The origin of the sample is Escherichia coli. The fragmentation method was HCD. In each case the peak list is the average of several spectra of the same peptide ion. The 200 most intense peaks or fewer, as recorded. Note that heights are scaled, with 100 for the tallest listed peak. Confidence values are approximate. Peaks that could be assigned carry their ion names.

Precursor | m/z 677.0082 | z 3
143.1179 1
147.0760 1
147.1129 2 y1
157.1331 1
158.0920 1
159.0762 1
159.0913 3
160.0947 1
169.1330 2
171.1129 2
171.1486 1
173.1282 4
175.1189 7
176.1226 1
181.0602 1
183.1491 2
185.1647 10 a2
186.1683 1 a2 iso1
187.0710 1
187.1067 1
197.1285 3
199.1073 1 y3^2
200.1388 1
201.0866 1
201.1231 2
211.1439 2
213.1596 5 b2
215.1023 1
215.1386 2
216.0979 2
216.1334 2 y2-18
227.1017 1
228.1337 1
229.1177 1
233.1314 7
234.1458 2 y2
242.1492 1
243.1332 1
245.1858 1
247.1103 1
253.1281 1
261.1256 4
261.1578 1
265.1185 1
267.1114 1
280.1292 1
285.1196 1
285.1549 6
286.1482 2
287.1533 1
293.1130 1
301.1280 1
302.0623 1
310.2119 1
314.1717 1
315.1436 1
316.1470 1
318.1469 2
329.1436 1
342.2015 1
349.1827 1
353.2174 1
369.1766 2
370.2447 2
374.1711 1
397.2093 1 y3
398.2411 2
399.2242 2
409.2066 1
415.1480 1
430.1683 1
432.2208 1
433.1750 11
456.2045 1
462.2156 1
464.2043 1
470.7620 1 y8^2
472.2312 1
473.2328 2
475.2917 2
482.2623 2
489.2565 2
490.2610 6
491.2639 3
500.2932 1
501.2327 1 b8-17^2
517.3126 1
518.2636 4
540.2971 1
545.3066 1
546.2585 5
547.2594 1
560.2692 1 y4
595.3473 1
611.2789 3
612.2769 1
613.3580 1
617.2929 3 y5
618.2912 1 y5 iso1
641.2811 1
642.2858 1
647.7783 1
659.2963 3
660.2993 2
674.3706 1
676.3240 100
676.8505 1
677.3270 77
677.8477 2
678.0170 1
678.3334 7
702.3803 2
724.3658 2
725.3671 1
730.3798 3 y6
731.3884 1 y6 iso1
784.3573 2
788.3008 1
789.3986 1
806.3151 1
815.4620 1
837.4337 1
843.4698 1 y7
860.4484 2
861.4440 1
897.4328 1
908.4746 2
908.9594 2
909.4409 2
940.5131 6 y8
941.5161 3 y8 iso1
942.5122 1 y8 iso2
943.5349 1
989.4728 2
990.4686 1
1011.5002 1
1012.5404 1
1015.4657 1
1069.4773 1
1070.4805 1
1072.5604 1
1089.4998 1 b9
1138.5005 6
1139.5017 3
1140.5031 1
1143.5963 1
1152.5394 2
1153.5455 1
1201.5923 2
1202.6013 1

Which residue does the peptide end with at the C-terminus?
Lysine, symbol K.

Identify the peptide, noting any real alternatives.
1) LVE[Oxidation]YHQMTAPLIGYYSK	almost certain, 99%

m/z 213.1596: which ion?
The ion b2 accounts for m/z 213.1596: the first 2 residues (LV), charge 1+.

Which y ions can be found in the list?
y1, y2, y3, y4, y5, y6, y7 and y8.

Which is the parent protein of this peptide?
Adenylate kinase (adk, P69441), residues 168 to 184.

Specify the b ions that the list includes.
b2 and b9.